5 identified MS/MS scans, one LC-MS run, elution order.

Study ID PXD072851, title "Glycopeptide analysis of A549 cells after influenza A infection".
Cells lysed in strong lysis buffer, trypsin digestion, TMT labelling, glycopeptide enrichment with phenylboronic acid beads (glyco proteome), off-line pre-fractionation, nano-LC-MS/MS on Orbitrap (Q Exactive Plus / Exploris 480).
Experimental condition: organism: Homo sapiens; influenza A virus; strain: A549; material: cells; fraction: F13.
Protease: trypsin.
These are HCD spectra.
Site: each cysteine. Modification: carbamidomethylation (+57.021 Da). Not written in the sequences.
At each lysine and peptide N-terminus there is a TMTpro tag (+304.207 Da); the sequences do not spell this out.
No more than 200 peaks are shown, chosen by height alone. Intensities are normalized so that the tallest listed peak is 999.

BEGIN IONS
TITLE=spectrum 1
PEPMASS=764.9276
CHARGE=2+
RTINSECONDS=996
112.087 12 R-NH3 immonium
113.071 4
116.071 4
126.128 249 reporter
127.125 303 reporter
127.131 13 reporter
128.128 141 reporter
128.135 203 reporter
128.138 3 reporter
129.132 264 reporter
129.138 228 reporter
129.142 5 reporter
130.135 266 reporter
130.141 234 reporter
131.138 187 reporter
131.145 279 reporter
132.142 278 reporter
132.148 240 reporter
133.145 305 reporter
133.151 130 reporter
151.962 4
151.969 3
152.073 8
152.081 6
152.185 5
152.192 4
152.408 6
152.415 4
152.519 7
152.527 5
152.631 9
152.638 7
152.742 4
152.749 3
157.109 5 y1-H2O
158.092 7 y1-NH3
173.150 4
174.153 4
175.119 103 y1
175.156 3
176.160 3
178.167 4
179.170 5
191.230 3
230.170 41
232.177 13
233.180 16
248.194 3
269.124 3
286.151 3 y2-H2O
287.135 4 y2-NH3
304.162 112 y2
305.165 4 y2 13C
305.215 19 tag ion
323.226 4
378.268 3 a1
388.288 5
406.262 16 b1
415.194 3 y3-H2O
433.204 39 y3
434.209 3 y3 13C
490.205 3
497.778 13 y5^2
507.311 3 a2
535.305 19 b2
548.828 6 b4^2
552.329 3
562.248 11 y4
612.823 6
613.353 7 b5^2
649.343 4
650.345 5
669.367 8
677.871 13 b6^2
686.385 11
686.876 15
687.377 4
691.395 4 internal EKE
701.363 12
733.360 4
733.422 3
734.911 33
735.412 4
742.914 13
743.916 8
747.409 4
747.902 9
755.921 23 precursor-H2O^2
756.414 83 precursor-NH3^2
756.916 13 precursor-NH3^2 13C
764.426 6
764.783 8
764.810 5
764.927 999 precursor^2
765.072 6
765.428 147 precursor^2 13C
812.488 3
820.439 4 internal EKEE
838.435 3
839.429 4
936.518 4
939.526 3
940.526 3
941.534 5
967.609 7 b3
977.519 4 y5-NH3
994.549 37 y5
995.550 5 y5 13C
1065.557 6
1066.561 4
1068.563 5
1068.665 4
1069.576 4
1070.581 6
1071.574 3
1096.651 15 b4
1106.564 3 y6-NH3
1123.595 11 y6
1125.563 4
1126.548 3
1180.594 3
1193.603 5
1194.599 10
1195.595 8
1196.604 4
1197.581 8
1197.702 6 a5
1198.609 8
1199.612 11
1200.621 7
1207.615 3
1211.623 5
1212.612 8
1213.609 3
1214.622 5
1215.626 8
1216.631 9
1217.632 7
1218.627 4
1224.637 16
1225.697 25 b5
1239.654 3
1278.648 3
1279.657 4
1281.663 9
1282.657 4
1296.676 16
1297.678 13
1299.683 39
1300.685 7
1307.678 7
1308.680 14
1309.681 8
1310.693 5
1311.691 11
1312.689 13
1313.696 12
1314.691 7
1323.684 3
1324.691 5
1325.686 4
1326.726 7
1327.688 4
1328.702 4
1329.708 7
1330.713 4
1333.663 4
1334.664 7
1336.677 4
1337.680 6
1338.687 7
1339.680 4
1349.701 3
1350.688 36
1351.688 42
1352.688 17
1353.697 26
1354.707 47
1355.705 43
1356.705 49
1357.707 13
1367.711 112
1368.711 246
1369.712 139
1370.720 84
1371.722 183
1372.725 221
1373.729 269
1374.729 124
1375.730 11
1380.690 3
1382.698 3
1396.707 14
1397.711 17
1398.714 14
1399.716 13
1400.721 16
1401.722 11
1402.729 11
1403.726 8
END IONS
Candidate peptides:
1. TEKEEER (secure, 99%)
Chemical formula: C52[13C]14H111N13[15N]4O23 | Theoretical neutral mass: 1527.8390 Da

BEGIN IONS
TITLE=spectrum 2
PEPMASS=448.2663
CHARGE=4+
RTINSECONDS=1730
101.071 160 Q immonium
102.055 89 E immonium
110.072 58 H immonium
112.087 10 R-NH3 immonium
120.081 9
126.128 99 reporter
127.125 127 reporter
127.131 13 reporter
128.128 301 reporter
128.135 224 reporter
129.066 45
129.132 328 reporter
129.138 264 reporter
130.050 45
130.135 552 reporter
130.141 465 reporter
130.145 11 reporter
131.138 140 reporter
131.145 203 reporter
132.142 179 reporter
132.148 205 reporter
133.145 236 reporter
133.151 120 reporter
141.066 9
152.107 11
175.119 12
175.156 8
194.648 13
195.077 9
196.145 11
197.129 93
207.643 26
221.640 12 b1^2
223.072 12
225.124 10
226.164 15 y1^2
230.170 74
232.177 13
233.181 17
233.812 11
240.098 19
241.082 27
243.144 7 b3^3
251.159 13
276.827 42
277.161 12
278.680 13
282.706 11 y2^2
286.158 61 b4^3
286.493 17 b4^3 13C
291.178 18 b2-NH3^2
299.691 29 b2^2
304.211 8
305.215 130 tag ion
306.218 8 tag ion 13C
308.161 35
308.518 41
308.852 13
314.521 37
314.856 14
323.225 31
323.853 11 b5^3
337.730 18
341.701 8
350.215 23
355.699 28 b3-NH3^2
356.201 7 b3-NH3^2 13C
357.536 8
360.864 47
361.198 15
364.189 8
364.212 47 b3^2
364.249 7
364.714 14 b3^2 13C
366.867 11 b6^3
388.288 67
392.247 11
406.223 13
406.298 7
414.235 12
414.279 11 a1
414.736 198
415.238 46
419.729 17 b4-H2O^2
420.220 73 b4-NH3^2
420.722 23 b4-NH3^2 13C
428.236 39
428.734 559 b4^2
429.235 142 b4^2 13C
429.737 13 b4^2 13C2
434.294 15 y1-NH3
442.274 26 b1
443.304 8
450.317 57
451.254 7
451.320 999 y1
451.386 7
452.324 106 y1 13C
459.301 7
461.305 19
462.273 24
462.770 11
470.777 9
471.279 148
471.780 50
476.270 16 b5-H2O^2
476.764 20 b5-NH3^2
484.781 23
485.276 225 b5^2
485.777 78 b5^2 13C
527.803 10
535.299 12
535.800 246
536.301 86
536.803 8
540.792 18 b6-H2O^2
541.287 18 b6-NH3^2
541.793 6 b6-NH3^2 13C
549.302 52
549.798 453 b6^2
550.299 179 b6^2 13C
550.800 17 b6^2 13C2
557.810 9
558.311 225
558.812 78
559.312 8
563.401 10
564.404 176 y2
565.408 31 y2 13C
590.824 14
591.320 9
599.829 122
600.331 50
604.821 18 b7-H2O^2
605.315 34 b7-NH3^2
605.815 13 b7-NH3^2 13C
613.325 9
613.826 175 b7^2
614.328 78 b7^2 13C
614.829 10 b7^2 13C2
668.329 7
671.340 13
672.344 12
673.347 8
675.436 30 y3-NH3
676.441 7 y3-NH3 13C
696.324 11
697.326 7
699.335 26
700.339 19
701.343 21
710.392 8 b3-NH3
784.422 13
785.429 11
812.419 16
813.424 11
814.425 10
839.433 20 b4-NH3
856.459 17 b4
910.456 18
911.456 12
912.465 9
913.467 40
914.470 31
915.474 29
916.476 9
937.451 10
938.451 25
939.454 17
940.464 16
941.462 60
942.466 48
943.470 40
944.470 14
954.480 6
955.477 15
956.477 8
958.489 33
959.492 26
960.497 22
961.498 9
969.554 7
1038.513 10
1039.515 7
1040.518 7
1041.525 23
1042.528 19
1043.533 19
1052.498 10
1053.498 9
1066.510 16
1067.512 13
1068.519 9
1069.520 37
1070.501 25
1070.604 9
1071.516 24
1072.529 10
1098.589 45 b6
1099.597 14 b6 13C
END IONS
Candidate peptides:
1. HREELEQLK (secure, 99%)
Chemical formula: C66[13C]14H134N18[15N]4O23 | Theoretical neutral mass: 1789.0343 Da

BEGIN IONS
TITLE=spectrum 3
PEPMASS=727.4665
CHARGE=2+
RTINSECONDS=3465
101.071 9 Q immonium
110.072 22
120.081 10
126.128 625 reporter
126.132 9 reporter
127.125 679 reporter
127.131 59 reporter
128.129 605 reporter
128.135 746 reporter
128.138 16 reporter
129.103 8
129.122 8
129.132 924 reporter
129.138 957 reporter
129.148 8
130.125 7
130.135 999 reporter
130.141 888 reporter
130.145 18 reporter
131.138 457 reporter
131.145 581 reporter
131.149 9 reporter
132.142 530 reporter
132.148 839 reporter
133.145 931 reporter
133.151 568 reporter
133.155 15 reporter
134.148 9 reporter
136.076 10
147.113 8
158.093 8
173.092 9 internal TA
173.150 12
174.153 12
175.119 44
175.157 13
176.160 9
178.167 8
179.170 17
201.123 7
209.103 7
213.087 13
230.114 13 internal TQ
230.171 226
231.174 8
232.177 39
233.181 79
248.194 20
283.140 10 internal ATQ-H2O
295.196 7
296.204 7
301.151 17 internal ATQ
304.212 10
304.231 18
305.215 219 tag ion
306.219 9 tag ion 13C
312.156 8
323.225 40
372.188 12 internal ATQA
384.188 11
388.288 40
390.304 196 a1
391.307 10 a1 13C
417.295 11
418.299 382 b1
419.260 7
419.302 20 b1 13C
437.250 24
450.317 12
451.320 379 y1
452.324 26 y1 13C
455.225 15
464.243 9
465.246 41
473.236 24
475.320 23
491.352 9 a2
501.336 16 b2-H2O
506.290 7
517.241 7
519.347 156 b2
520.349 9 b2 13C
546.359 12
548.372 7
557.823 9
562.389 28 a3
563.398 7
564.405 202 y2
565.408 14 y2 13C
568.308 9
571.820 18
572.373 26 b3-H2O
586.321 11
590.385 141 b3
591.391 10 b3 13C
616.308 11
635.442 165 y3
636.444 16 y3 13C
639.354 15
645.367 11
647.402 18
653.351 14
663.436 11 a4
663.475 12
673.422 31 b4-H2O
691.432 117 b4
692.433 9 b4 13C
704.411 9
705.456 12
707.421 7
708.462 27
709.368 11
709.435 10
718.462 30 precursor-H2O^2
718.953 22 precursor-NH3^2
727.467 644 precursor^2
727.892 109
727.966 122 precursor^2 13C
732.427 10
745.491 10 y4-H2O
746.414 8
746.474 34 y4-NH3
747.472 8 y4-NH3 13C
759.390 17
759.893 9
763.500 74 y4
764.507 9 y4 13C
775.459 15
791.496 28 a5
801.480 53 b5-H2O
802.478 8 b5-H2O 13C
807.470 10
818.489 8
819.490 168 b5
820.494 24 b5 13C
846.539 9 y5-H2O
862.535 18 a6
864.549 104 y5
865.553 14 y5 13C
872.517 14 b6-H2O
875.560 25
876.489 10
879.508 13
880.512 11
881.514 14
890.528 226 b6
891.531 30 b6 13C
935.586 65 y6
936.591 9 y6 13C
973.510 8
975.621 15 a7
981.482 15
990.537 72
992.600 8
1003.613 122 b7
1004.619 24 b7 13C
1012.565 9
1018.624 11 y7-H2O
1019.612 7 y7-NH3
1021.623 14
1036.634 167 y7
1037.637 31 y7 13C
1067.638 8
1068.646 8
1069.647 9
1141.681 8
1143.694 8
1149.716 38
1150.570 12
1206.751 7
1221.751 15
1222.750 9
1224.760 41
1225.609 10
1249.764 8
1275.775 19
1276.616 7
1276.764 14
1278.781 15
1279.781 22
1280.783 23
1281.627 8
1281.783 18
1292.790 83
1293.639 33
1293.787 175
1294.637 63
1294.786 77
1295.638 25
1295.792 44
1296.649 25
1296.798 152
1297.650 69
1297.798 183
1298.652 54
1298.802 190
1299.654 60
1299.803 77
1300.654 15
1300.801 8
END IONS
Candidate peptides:
1. ITATQALK (secure, 99%)
Chemical formula: C53[13C]14H118N12[15N]4O18 | Theoretical neutral mass: 1452.9161 Da
Likely interfering peptide: CPFTGNVSIR (2+), giving y1 175.119, y6 645.367, b3 709.368, y7 746.414, b6 981.482, y9 990.537

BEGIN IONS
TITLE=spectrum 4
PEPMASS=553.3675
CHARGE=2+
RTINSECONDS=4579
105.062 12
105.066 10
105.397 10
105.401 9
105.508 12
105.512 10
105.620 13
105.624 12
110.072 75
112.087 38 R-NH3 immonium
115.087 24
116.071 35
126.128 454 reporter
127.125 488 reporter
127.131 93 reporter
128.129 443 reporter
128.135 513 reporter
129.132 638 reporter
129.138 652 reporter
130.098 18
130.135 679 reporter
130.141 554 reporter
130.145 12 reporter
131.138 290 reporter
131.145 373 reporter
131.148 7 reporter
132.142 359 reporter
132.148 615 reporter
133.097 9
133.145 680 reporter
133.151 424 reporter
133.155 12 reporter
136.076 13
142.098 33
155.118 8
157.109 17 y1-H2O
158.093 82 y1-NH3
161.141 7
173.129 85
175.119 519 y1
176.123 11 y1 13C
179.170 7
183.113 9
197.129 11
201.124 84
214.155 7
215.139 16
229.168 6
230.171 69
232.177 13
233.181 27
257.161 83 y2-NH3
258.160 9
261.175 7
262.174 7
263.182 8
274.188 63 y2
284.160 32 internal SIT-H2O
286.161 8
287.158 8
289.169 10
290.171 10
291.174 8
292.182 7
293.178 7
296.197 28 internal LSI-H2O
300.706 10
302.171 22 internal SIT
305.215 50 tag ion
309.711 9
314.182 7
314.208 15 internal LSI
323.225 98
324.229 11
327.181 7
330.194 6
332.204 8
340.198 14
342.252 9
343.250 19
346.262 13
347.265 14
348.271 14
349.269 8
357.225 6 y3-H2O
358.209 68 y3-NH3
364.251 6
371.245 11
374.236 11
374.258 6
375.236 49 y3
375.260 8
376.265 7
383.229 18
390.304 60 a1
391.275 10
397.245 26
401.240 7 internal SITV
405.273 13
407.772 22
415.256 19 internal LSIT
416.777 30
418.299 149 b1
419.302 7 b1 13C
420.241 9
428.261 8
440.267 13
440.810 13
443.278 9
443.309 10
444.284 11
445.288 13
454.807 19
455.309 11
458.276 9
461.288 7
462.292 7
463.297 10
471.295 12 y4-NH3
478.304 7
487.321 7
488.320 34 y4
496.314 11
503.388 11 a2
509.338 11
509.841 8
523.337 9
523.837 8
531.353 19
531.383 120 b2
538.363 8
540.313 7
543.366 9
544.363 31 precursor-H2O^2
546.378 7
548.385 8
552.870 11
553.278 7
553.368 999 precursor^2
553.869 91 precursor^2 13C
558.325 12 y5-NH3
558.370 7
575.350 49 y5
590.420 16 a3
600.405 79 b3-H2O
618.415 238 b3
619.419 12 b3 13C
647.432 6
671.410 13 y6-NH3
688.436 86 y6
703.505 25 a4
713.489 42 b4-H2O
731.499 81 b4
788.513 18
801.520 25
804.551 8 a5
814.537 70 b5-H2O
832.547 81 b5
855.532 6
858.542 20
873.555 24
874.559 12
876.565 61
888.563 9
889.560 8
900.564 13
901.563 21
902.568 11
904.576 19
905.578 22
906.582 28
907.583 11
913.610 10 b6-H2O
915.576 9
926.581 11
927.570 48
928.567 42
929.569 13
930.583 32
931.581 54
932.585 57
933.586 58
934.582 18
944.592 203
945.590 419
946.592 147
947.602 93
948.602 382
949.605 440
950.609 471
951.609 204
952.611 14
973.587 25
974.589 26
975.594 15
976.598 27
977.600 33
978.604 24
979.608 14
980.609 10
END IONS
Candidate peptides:
1. LLSITVR (secure, 99%)
Chemical formula: C44[13C]7H93N11[15N]2O13 | Theoretical neutral mass: 1104.7191 Da

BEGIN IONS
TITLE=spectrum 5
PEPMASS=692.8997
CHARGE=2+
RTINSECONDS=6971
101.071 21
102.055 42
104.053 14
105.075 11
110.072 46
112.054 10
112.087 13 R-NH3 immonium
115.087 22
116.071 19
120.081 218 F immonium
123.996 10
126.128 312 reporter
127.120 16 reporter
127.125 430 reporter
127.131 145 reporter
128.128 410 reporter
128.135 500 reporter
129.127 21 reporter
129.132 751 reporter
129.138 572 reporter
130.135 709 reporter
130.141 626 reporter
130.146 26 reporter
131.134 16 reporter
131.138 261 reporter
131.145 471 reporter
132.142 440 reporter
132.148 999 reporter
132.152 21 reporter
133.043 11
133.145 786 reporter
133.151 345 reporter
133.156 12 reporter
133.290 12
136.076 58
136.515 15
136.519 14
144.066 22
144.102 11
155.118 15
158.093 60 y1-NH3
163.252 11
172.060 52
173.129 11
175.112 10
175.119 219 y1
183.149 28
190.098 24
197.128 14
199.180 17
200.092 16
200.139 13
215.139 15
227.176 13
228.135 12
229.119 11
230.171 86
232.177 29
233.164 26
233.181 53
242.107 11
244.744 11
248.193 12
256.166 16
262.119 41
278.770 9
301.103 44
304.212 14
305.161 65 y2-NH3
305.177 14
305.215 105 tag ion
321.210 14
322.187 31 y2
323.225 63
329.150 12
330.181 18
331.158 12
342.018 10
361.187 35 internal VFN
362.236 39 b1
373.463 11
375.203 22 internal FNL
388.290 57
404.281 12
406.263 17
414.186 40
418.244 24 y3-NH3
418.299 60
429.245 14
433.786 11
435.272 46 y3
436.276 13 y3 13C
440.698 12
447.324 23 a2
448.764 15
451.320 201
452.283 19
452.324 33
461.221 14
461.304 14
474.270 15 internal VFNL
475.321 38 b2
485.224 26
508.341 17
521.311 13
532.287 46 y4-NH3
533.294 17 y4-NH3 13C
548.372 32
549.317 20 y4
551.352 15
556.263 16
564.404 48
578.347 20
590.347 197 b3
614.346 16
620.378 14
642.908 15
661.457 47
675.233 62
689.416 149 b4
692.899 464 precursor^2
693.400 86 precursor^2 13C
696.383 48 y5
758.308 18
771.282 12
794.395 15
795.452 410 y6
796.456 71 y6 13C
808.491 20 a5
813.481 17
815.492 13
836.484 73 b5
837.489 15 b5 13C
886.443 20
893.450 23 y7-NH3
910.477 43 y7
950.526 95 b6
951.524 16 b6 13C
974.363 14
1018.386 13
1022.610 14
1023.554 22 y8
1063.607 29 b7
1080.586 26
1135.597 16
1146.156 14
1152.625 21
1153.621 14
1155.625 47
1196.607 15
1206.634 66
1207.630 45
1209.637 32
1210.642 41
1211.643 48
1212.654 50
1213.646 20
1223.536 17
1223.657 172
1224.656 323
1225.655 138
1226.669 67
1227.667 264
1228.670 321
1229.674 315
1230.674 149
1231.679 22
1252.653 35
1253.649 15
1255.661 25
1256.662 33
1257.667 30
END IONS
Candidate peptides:
1. GIDVFNLFR (secure, 99%)
Chemical formula: C59[13C]7H102N14[15N]2O16 | Theoretical neutral mass: 1383.7835 Da